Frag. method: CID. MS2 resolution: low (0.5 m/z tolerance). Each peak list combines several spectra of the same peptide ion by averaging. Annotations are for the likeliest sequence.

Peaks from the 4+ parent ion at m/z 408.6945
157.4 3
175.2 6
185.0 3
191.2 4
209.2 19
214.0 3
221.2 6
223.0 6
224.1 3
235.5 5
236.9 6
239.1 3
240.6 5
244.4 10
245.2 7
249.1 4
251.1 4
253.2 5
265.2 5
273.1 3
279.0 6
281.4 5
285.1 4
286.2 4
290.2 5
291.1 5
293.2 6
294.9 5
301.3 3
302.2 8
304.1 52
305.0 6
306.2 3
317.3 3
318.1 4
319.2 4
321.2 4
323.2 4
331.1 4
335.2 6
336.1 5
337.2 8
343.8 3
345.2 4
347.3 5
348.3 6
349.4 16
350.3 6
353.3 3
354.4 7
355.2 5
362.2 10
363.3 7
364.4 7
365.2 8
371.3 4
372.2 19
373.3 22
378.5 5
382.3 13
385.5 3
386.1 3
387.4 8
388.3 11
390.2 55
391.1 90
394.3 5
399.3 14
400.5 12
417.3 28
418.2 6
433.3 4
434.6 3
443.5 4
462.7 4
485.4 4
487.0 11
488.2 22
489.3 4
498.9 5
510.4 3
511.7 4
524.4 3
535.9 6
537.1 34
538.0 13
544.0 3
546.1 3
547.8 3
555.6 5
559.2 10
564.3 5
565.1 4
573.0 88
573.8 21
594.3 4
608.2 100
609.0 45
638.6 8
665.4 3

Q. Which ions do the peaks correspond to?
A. [(175.2, "y1"), (304.1, "y2"), (573.0, "y9^2"), (382.3, "y9^3"), (608.2, "y10^2"), (302.2, "b2"), (417.3, "b3"), (209.2, "b3^2"), (488.2, "b4"), (372.2, "b7^2"), (418.2, "b3 isotope"), (489.3, "b4 isotope")]

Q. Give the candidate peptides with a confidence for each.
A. WDDALAAYEHRER 0.90

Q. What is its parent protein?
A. Serine/threonine-protein kinase tor1 (tor1, O14356), residues 1303 to 1315.